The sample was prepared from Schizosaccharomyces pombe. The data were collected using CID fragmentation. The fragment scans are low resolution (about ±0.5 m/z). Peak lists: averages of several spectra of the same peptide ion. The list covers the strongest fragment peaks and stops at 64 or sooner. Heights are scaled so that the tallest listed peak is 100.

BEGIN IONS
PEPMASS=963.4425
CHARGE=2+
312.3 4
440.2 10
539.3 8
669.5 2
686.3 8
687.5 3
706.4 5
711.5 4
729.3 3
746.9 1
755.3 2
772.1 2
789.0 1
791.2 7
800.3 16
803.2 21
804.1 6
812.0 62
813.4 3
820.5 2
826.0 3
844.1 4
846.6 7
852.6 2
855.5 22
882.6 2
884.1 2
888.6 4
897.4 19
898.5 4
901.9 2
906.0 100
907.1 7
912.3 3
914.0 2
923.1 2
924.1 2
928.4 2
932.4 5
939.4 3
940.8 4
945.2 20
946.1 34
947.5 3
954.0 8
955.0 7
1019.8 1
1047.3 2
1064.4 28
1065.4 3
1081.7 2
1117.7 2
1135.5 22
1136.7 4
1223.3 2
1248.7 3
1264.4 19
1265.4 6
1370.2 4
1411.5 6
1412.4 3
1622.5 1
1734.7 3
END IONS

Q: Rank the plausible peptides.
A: DTSPNFEATYNFVQHR, 99%

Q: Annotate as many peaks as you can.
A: 440.2 (y3), 539.3 (y4), 686.3 (y5), 706.4 (y11(2+)), 791.2 (b7), 800.3 (y6), 803.2 (y13-18(2+) or y13-17(2+)), 812.0 (y13(2+)), 844.1 (b8-18), 855.5 (y14(2+)), 897.4 (y15-18(2+) or y15-17(2+)), 906.0 (y15(2+)), 945.2 (b9-18), 954.0 (precursor-18(2+)), 1047.3 (y8-17), 1064.4 (y8), 1065.4 (y8+i), 1135.5 (y9), 1136.7 (y9+i), 1223.3 (b11-17), 1264.4 (y10), 1265.4 (y10+i), 1411.5 (y11), 1412.4 (y11+i), 1734.7 (b15-17)

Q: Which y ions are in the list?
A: y3, y4, y5, y6, y8, y9, y10, y11, y13, y14 and y15.